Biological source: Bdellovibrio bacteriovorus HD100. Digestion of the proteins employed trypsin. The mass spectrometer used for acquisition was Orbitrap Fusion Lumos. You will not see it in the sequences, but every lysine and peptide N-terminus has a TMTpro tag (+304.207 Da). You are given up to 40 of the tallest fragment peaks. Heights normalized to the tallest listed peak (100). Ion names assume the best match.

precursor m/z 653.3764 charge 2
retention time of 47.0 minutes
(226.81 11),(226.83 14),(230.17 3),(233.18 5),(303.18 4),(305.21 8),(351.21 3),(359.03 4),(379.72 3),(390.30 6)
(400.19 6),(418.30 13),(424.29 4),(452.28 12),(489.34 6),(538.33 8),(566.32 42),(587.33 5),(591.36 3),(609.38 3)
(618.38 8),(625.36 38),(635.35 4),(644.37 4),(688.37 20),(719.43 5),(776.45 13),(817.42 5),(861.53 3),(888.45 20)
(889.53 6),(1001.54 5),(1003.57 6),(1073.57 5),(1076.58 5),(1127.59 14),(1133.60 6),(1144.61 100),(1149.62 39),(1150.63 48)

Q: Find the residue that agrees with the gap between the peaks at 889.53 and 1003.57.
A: Gap 114.04: asparagine (N), residue mass 114.04.

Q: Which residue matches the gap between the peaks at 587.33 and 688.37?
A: That is a gap of 101.04, so it matches threonine (T) (residue mass 101.05).

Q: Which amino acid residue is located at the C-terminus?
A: The residue is arginine (R).

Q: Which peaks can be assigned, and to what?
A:
- 303.18: y2
- 305.21: intact tag
- 390.30: a1
- 400.19: y3-NH3
- 418.30: b1
- 489.34: b2
- 587.33: y5
- 618.38: b3
- 644.37: parent-H2O^2+
- 688.37: y6
- 719.43: b4
- 776.45: b5
- 817.42: y7
- 861.53: a6
- 888.45: y8
- 889.53: b6
- 1003.57: b7

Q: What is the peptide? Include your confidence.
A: LAETGLNQR - secure, 99%